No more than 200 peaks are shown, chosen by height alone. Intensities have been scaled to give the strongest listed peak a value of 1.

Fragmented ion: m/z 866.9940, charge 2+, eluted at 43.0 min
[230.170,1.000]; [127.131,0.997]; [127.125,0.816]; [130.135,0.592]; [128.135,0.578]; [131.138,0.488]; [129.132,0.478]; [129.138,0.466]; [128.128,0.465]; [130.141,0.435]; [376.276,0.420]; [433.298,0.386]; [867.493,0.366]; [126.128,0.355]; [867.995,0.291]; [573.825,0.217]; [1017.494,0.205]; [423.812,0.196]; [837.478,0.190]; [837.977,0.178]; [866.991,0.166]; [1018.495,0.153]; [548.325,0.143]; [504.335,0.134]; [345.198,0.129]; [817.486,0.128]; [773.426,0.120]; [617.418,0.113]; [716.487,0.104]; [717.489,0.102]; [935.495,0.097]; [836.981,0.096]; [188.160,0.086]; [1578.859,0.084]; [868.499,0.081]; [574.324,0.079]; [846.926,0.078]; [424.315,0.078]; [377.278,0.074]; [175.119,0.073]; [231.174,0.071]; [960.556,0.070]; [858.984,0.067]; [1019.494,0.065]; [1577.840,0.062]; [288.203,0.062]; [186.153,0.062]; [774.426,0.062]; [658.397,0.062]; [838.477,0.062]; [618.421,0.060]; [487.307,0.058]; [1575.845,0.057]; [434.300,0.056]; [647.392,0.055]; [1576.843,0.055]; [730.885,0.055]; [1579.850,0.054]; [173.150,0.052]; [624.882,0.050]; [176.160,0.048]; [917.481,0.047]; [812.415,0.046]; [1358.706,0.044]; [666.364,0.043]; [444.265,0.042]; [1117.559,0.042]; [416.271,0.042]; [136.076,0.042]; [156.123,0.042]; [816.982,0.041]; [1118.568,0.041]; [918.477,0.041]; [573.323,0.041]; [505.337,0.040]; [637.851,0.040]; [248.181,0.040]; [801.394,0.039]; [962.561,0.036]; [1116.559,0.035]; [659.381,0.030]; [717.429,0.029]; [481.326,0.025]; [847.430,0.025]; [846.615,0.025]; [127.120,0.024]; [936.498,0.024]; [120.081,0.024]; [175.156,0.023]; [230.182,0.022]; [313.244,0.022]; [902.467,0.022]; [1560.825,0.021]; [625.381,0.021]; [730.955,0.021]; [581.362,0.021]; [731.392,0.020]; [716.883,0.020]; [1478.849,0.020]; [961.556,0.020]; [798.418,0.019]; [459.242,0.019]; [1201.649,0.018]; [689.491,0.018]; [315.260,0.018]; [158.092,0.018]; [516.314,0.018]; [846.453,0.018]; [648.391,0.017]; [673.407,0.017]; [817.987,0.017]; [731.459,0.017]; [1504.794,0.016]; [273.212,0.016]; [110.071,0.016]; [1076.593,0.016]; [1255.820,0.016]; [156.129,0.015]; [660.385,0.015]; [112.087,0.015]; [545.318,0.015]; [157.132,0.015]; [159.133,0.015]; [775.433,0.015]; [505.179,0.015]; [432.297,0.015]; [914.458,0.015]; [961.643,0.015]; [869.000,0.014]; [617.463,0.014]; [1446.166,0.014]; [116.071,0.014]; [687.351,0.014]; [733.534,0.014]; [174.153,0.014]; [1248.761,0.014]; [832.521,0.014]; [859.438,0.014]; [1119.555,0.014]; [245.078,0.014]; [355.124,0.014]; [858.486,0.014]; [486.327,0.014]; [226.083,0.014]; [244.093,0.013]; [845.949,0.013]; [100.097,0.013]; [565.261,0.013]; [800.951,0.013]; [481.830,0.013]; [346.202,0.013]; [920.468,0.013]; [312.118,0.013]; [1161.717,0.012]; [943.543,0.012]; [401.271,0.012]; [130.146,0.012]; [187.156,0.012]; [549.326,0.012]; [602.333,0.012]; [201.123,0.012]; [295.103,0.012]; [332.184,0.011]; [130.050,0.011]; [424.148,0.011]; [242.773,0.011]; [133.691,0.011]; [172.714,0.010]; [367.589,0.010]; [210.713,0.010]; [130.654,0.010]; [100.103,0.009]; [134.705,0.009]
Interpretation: [TMT6plex]-SLK[Succinyl]DEDVLQK[TMT6plex] (good)
Mods: a TMT 6/10/11-plex tag on the N-terminus, succinylation on K3 and a TMT 6/10/11-plex tag on K10
Chemical formula: C70[13C]8H131N15[15N]2O26
Calculated mass: 1731.9660 Da
Precursor mass error: +4.3 ppm
Share of listed intensity explained: 60%
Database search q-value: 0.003
Order not fixed by the main ion series: S1-K3
Explained peaks: reporter ion (126.128) | reporter ion (127.120) | reporter ion (127.125) | reporter ion (127.131) | reporter ion (128.128) | reporter ion (128.135) | reporter ion (129.132) | reporter ion (129.138) | reporter ion (130.135) | reporter ion (130.141) | reporter ion (130.146) | reporter ion (131.138) | intact tag (230.170) | intact tag iso1 (231.174) | y1 (376.276) | y1 iso1 (377.278) | y2-H2O (486.327) | y2-NH3 (487.307) | y2 (504.335) | y2 iso1 (505.337) | y3 (617.418) | y3 iso1 (618.421) | b3 (658.397) | y4 (716.487) | b4 (773.426) | b4 iso1 (774.426) | b4 iso2 (775.433) | precursor++ (866.991) | b5 (902.467) | y6 (960.556) | y6 iso1 (961.556) | b6 (1017.494) | b6 iso1 (1018.495) | b6 iso2 (1019.494) | b7 (1116.559) | b7 iso1 (1117.559) | b7 iso2 (1118.568)

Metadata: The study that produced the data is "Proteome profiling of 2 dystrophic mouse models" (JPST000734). The sample was sourced from Mus musculus. Conditions of this sample: strain: C57BL/6 background; material: tibialis anterior muscle; health: mixed: healthy and Duchenne muscular dystrophy models; time: 80 weeks of age; multiplexed genotypes: wild type, mdx, mdx52 (3 mice each); fraction: IEF fraction 14. For digestion, trypsin was used. The instrument in this experiment was Q Exactive; ions were fragmented by HCD.